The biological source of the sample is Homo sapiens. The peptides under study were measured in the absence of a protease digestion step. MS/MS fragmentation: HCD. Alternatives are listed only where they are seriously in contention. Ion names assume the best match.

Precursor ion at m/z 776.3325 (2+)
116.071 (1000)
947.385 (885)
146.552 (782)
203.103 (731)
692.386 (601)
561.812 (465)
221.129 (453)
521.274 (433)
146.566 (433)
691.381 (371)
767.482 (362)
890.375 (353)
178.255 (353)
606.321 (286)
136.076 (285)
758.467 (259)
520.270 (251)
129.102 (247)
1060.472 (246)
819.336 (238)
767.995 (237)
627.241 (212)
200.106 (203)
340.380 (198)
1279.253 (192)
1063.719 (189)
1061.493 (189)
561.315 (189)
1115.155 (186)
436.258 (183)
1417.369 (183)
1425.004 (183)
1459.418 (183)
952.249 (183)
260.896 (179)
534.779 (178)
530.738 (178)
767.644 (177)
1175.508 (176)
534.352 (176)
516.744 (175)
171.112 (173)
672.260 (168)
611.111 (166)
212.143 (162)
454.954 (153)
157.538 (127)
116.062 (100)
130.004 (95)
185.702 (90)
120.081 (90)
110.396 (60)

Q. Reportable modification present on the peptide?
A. None.

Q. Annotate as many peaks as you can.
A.
y(1): 116.07
immonium F: 120.08
y(2): 203.10
b(11)++: 530.74
b(7): 672.26
b(8): 819.34
b(9): 890.38
b(10): 947.39
b(11): 1060.47
b(12): 1175.51

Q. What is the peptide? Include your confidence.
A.
  MMHGGTGFAGIDSSSP - 0.99

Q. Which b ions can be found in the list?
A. b7, b8, b9, b10, b11 and b12.